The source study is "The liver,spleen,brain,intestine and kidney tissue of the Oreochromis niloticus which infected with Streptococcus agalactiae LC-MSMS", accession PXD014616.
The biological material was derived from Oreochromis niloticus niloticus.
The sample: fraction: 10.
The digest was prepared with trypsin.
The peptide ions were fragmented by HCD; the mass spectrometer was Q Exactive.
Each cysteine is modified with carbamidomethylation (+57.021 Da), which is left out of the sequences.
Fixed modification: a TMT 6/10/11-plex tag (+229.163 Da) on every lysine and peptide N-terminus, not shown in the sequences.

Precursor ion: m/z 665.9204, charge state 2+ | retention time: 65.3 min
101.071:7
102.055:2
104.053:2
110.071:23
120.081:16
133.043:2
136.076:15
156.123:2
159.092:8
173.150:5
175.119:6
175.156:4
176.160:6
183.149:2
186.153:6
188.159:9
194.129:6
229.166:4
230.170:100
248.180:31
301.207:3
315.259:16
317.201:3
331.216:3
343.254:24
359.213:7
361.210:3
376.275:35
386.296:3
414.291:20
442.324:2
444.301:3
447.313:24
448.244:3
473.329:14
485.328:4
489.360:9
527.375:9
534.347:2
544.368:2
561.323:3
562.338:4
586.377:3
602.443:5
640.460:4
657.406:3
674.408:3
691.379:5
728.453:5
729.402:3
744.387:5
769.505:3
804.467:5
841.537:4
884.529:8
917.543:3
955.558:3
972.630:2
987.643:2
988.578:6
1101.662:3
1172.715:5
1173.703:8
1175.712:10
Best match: IALLEDAK (confidence 99%)
Formula: C55[13C]8H109N11[15N]2O17; Intensity explained: 50%; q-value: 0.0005; Observed mass: 1329.826 Da; Order not shown by the fragments: none
Matched peaks:
ion	m/z
y1 +K	376.275
y2 +A	447.313
y3 +D	562.338
y4 +E	691.379
y5 +L	804.467
y6 +L	917.543
y7 +A	988.578
b1 +I	343.254
b2 +A	414.291
b3 +L	527.375
b4 +L	640.460
b5 +E	769.505
b6 +D	884.529
b7 +A	955.558
a1	315.259
a2	386.296
precursor-NH3 2+	657.406
immonium E	102.055
whole tag	230.170